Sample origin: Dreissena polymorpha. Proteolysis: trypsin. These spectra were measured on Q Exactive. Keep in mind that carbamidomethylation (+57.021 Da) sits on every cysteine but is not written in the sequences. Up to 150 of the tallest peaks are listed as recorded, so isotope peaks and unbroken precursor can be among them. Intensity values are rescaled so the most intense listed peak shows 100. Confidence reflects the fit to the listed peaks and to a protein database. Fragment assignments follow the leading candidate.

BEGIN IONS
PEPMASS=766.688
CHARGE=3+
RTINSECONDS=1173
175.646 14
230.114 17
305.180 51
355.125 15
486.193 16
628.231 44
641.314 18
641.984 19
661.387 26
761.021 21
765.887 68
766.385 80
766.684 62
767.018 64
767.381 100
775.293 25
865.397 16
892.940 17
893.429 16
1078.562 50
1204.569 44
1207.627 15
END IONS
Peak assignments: int. AGT 230.114; y3 305.180; b6 628.231; y6 661.387; prec-NH3³⁺ 761.021; prec³⁺ 766.684; prec³⁺ 13C 767.018; b7 775.293; y17²⁺ 892.940; y10 1078.562; y11 1207.627
Candidates, best first:
  SDSSHNFSAGTESSDKKLDSAK [very likely]
Modifications: none; Calculated mass: 2297.0408 Da; Intensity explained: 49%; Backbone bonds with an ion: 7 of 21; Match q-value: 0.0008; Measured neutral mass: 2297.042 Da